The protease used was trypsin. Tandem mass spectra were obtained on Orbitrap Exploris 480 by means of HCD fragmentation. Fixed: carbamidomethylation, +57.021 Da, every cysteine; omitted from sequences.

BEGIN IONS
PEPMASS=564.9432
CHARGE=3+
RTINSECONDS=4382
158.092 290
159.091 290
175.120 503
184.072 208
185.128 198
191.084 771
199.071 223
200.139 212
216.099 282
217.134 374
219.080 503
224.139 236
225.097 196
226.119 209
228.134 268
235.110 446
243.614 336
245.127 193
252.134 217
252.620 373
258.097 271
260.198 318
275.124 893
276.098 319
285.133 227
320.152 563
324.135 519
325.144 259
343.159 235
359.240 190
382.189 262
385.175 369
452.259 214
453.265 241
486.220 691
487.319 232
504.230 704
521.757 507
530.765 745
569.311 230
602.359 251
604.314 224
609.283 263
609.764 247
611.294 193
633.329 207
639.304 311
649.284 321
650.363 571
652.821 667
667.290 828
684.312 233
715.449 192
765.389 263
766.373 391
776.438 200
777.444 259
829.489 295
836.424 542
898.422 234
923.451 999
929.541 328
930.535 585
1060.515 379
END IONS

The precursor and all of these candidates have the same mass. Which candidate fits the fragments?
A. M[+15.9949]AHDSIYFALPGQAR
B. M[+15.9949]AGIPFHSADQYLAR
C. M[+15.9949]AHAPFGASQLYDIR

Answer: B

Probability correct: 99%
Peaks accounted for: 158.092 y1-NH3, 175.120 y1, 191.084 a2, 219.080 b2, 276.098 b3, 359.240 y3, 382.189 internal-PFH, 521.757 y9-H2O²⁺, 530.765 y9²⁺, 569.311 b6-CH4SO, 633.329 y5-NH3, 650.363 y5, 652.821 y11²⁺, 765.389 y6, 836.424 y7, 923.451 y8, 1060.515 y9